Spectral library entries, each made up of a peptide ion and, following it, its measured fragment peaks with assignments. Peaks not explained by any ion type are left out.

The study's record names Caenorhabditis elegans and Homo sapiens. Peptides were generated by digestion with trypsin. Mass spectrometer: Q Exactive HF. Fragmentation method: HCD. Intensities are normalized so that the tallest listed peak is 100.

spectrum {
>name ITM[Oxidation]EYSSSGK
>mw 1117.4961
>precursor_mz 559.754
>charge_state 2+
m/z | Height [%] | Ion
84.044 | 6 | imm(E-H2O)
84.081 | 9 | imm(K-NH3)
86.096 | 100 | imm(L/I)
102.055 | 3 | imm(E)
104.053 | 3 | imm(M)
129.102 | 17 | y1-H2O
130.086 | 7 | y1-NH3
147.112 | 16 | y1
186.124 | 3 | y2-H2O
187.144 | 29 | a2
197.129 | 3 | b2-H2O
204.134 | 8 | y2
215.139 | 12 | b2
231.079 | 2 | int. TM[Oxidation]-H2O
249.090 | 10 | int. TM[Oxidation]
259.075 | 4 | int. M[Oxidation]E-H2O
277.084 | 6 | int. M[Oxidation]E
291.166 | 9 | y3
378.134 | 4 | int. TM[Oxidation]E
378.198 | 8 | y4
465.230 | 18 | y5
628.292 | 21 | y6
739.319 | 6 | y7-H2O
757.336 | 23 | y7
840.373 | 14 | y8-CH4SO
904.376 | 9 | y8
941.417 | 6 | y9-CH4SO
1005.416 | 5 | y9
}
P(correct): 99%